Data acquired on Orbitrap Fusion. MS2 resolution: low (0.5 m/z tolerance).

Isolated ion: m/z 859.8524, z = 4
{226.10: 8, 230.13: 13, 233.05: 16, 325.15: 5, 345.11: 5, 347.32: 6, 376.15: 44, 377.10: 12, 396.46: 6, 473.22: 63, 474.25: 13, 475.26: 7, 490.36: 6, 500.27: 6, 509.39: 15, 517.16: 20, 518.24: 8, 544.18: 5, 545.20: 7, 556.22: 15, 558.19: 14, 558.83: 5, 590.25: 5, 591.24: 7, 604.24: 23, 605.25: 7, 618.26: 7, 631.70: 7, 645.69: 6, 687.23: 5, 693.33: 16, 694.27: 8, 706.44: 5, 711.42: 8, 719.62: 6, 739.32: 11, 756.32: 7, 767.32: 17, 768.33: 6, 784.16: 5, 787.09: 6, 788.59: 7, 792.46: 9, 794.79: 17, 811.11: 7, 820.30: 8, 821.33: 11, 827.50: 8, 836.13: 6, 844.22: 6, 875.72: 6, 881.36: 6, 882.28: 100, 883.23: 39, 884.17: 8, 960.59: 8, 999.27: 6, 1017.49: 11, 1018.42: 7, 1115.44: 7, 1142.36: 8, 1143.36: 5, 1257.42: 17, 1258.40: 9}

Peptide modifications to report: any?
Yes, this peptide carries a TMT 6/10/11-plex tag on the N-terminus, phosphorylation on S11, oxidation on M17, phosphorylation on T22 and a TMT 6/10/11-plex tag on K24.

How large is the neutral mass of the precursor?
Subtract 1.00728 from the m/z and multiply the result by 4: 3435.380 Da.

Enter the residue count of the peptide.
It contains 24 residues.

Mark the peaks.
y1 376.15, y2 473.22, y7 1115.44, y7²⁺ 558.19, y8²⁺ 631.70, b1 345.11, b3 517.16, b4 604.24, b5 767.32, b6 882.28, b8 1142.36, b9 1257.42, y3-H3PO4 556.22, y4-H3PO4 693.33, y4-H3PO4²⁺ 347.32, y5-H3PO4 792.46, y7-H3PO4 1017.49, y7-H3PO4²⁺ 509.39, b12-H3PO4²⁺ 794.79, a5 739.32, y1+i 377.10, y2+i 474.25, b3+i 518.24, b4+i 605.25, y4-H3PO4+i 694.27, b5+i 768.33, b6+i 883.23, b8+i 1143.36, b9+i 1258.40

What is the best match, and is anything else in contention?
(tmt)-DGDSYDPYDFS(ph)DTEEEM(ox)PQVHT(ph)PK(tmt)
Estimated probability: 95%
Other candidates: (tmt)-DGDSYDPYDFSDT(ph)EEEM(ox)PQVHT(ph)PK(tmt) (prob. 5%)
The peaks do not settle the modification site.

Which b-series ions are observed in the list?
b1, b3, b4, b5, b6, b8 and b9.